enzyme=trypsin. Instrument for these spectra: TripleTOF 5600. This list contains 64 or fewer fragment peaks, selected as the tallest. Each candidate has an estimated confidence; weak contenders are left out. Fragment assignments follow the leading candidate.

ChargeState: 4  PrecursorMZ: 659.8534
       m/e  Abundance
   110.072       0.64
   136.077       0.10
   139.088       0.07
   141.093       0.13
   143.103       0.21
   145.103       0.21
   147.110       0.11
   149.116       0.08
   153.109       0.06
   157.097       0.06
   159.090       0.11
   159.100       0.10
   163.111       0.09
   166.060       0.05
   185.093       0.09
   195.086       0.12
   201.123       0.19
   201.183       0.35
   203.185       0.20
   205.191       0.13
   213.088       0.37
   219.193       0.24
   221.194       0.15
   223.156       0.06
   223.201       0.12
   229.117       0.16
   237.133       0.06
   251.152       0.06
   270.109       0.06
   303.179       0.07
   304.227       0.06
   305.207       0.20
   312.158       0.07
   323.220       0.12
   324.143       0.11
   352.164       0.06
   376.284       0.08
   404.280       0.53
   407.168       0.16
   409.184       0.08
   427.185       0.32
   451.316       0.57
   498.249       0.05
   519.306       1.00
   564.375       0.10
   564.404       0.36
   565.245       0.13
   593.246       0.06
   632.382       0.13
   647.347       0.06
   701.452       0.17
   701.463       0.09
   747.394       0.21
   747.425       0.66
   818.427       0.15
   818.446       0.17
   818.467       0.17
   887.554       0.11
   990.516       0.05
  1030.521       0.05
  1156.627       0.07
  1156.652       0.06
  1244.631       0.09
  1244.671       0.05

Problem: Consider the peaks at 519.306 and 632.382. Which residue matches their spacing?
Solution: The gap is 113.076, which matches leucine or isoleucine (L/I), residue mass 113.084.

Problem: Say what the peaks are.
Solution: 451.316 [y1 +K(itraq8)]; 564.404 [y2 +L]; 701.463 [y3 +H]; 887.554 [y4 +W]; 1156.652 [y7 +GPD]; 647.347 [y8++ +H]; 404.280 [b1 +(itraq8)-V]; 519.306 [b2 +D]; 632.382 [b3 +I]; 747.425 [b4 +D]; 818.446 [b5 +A]; 1030.521 [b7 +PD]; 1244.631 [b9 +VD]; 376.284 [a1]; 185.093 [internal-PD-CO]; 195.086 [internal-HG]; 201.123 [internal-DI-CO]; 213.088 [internal-PD]; 229.117 [internal-DI]; 237.133 [internal-VH]; 270.109 [internal-GPD]; 324.143 [internal-WH]; 352.164 [internal-DVH]; 407.168 [internal-HGPD]; 409.184 [internal-DVHG]; 110.072 [immonium H]; 159.090 [immonium W]

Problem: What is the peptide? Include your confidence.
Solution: (itraq8)-VDIDAPDVDVHGPDWHLK(itraq8)
Probability correct: 99%